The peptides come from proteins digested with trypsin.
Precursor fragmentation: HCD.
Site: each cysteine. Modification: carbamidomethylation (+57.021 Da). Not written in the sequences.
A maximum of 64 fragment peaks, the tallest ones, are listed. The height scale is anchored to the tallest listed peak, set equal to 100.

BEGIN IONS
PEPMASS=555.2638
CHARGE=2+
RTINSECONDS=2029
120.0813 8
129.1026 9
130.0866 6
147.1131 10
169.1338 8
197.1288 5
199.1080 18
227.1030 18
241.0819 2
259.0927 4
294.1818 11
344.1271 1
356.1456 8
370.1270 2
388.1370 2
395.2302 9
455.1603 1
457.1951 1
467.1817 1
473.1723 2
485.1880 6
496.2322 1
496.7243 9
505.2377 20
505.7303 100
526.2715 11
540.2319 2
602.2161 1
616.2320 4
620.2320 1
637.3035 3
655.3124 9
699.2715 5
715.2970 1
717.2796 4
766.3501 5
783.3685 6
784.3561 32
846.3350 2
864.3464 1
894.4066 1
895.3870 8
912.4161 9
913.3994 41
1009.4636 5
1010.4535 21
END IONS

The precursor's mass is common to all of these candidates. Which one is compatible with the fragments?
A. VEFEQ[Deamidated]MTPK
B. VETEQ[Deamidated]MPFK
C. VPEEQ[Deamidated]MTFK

The answer is C. Ion matches (b and y): 4 for A, 4 for B and 11 for C.

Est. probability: 99%
Peak identities:
147.1131: y1 +K
294.1818: y2 +F
395.2302: y3 +T
526.2715: y4 +M
655.3124: y5 +Q[Deamidated]
784.3561: y6 +E
913.3994: y7 +E
1010.4535: y8 +P
505.7303: y8^2+
197.1288: b2 +VP
715.2970: b6
129.1026: y1-H2O
130.0866: y1-NH3
637.3035: y5-H2O
766.3501: y6-H2O
895.3870: y7-H2O
496.7243: y8-H2O^2+
169.1338: a2
199.1080: int(PE-CO)
227.1030: int(PE)
241.0819: int(EE-H2O)
259.0927: int(EE)
356.1456: int(PEE)
370.1270: int(EEQ[Deamidated]-H2O)
388.1370: int(EEQ[Deamidated])
485.1880: int(PEEQ[Deamidated])
616.2320: int(PEEQ[Deamidated]M)
717.2796: int(PEEQ[Deamidated]MT)
120.0813: immonium F